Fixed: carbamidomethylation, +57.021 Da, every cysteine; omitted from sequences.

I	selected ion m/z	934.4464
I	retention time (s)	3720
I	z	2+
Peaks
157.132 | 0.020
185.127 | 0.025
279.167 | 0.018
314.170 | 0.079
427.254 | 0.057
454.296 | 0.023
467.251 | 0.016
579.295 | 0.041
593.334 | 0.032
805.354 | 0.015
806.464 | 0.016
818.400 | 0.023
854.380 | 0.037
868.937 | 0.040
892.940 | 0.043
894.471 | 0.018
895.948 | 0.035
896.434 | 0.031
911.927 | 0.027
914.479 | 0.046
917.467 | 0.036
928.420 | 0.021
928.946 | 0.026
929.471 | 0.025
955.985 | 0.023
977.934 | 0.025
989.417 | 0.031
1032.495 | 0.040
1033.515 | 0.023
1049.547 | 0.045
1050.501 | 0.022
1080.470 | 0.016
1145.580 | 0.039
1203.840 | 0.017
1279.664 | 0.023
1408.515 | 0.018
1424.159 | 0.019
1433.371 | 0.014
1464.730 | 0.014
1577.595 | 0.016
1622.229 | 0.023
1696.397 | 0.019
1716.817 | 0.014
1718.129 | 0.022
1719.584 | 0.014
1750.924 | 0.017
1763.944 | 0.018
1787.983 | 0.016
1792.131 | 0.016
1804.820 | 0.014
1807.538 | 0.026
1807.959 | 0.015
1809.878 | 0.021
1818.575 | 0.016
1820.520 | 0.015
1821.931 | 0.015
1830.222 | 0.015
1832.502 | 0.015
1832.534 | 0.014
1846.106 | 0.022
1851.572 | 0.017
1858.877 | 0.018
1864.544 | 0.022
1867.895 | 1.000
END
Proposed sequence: ETSEYILDVAEENSIR - highly likely
Molecular formula: C79H126N20O32
Calculated monoisotopic mass: 1866.8847 Da
Error: -3.5 ppm
Cleavages seen: 4 of 15
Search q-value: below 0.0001
Measured neutral mass: 1866.878 Da
Annotation: 1867.895 [parent], 1032.495 [y9], 1145.580 [y10], 917.467 [y8], 818.400 [y7], 1050.501 [b9]

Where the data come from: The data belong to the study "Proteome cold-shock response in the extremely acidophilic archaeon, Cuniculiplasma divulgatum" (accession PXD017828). The sample was sourced from Cuniculiplasma divulgatum. Experimental condition: strain: S5 (JCM 30642T); material: cells; medium: modified DSMZ medium 88. Proteins were cut into peptides with trypsin.